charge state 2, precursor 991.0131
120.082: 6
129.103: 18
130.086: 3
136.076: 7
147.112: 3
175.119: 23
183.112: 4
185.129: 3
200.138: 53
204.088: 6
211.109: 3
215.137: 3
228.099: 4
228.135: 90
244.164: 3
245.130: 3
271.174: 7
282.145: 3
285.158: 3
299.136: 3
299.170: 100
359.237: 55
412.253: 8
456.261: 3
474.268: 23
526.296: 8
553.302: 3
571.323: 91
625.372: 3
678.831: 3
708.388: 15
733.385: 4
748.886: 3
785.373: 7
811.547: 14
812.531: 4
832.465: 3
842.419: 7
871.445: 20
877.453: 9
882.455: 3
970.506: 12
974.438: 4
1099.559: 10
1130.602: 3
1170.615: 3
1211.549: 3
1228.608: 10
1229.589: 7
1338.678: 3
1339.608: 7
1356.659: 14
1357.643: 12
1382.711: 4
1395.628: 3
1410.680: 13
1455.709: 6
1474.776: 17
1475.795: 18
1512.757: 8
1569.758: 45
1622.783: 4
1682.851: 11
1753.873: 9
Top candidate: NIAIGGVQEEVYHPN(+0.98)ALR (99%)
Molecular formula: C87H137N25O28
Theoretical neutral mass: 1980.0065 Da
Matched intensity: 81%
Bonds covered: 15 of 17
Protein match: Aquaporin TIP1-2 (TIP1-2, Q41963)
Residues: 5-22
Species: Arabidopsis thaliana
Measured neutral mass: 1980.012 Da
Annotation:
136.076  imm. Y
175.119  y1
185.129  internal-IA
200.138  a2
211.109  b2-NH3
228.135  b2
271.174  a3
282.145  b3-NH3
285.158  internal-GVQ
299.170  b3
359.237  y3
412.253  b4
474.268  y4
526.296  b6
571.323  y5
625.372  b7
678.831  y11++
708.388  y6
785.373  y14++
871.445  y7
877.453  y16++
882.455  b9
970.506  y8
1099.559  y9
1211.549  y10-NH3
1228.608  y10
1339.608  y11-NH3
1356.659  y11
1382.711  a13
1410.680  b13
1455.709  y12
1512.757  y13
1569.758  y14
1622.783  b15
1682.851  y15
1753.873  y16

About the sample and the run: The sample was taken from Arabidopsis thaliana. Recorded for this sample: strain: Col-0; material: seedling nuclei; time: 15-day-old seedlings; medium: MS medium with 1% sucrose; extract: nuclear protein extract. Digest: trypsin. The mass spectrometer used for acquisition was Q Exactive Plus.